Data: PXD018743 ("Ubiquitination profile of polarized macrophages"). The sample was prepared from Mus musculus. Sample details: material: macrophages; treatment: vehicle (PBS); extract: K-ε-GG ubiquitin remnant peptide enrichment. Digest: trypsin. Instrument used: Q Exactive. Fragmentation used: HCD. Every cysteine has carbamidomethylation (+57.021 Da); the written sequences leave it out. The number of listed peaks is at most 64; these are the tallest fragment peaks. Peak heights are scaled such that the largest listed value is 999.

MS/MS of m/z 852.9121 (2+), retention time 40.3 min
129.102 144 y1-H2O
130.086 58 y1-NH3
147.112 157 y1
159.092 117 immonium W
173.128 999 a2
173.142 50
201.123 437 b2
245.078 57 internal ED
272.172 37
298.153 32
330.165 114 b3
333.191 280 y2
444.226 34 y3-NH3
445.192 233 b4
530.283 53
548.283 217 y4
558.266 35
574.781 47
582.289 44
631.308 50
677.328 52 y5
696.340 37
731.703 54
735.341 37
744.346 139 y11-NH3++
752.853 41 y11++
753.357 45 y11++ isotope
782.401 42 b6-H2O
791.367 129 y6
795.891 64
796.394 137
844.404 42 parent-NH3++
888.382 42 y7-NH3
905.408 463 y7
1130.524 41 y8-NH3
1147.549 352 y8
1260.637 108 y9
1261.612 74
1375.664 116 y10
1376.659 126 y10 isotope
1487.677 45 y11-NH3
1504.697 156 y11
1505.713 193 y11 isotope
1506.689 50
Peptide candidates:
- TVEDLK[GG]NNESQWK, probability 99%
Modifications: a diglycine remnant of ubiquitin on K6 | Molecular formula: C72H113N21O27 | Explained intensity: 86% | Cleavages seen: 10 of 12 | Neutral mass: 1703.810 Da | Stretches of unproven order: T1-V2, S10-Q11